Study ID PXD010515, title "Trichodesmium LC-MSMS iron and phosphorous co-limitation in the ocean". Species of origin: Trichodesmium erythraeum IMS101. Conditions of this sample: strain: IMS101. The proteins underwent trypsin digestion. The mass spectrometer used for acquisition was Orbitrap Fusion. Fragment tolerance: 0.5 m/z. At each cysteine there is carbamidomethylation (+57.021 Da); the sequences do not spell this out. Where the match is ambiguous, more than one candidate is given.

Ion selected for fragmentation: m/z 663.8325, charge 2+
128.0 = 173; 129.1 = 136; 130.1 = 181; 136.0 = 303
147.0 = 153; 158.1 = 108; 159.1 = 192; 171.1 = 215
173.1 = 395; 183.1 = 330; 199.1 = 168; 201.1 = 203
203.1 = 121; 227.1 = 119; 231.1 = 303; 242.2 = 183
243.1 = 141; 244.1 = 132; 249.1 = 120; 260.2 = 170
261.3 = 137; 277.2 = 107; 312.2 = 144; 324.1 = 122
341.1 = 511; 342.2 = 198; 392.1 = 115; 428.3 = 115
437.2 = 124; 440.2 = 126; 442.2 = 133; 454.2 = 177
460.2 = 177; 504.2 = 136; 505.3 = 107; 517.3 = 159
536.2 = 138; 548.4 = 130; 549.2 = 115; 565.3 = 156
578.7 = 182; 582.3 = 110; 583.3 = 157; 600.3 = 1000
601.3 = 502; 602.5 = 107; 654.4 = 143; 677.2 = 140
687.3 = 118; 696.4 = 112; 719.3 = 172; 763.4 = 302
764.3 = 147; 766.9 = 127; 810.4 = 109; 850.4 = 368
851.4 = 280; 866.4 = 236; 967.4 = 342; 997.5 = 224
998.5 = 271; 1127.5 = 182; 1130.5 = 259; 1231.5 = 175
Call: VTEFSYPQDIK
Posterior probability: 99%
Modifications: none; Error: +0.1 ppm; Matched intensity: 38%; Cleavages seen: 7 of 10; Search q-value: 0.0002; From protein: Extracellular solute-binding protein, family 3 (Tery_4470, Q10WB7); Protein's organism: Trichodesmium erythraeum; Measured neutral mass: 1325.650 Da; Residues the ladder does not order: V1-T2, P7-D9
Peak identities: {"130.1": "y1-NH3", "136.0": "imm. Y", "147.0": "y1", "173.1": "a2", "183.1": "b2-H2O", "201.1": "b2", "242.2": "y2-H2O", "260.2": "y2", "312.2": "b3-H2O", "582.3": "y5-H2O", "583.3": "y5-NH3", "600.3": "y5", "601.3": "y5 isotope", "763.4": "y6", "764.3": "y6 isotope", "850.4": "y7", "997.5": "y8"}